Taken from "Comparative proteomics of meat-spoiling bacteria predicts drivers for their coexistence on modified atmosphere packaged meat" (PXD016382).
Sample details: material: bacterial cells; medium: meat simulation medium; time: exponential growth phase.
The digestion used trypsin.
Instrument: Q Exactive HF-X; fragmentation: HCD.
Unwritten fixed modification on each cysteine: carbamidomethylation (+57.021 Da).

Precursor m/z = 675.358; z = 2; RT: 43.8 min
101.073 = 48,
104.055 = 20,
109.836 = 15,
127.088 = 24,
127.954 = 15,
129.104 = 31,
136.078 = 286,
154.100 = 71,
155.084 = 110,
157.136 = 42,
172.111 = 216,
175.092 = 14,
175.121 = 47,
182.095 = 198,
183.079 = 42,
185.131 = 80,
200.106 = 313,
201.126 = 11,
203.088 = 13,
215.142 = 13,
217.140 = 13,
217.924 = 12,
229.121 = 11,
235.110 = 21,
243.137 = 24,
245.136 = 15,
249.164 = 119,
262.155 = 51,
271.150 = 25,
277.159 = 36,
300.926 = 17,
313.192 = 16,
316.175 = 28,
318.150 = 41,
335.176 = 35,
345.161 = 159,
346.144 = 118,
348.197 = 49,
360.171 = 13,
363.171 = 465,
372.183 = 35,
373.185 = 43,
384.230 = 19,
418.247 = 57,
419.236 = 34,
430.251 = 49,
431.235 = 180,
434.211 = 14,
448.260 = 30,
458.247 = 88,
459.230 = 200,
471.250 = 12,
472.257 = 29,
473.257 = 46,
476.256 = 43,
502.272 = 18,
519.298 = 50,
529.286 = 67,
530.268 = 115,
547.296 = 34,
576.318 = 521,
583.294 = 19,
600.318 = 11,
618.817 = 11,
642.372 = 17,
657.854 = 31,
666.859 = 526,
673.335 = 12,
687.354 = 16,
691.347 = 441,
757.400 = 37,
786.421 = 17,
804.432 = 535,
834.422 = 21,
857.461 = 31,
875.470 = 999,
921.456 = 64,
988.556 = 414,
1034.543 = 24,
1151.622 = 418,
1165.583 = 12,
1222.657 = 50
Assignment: IAMLSFSTHGSAK
Estimated probability: 90%
Modified residues: none | Calculated monoisotopic mass: 1348.6809 Da | Backbone bonds with an ion: 7 of 12 | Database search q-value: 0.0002 | From protein: Phosphate acetyltransferase (pta, A0A1D2L2U4) | Protein positions: 198-210 | Species: Brochothrix thermosphacta | Measured neutral mass: 1348.701 Da | Residues the ladder does not order: T8-K13
Peak assignments: 600.32 y6, 687.35 y7, 834.42 y8, 921.46 y9, 1034.54 y10, 1165.58 y11, 583.29 y11^2+, 618.82 y12^2+, 185.13 b2, 316.18 b3, 129.10 y1-H2O, 201.13 y2-NH3, 335.18 y7-H2O^2+, 157.14 a2, 104.06 Imm-M
Further peaks fit a co-eluting peptide: QAYIALDGTGVSR/2 at m/z 675.87, with 175.12 y1, 200.11 b2, 262.16 y2, 363.17 b3, 418.25 y4, 476.26 b4, 519.30 y5, 547.30 b5, 576.32 y6, 691.35 y7, 804.43 y8, 875.47 y9, 988.56 y10, 1151.62 y11, 1222.66 y12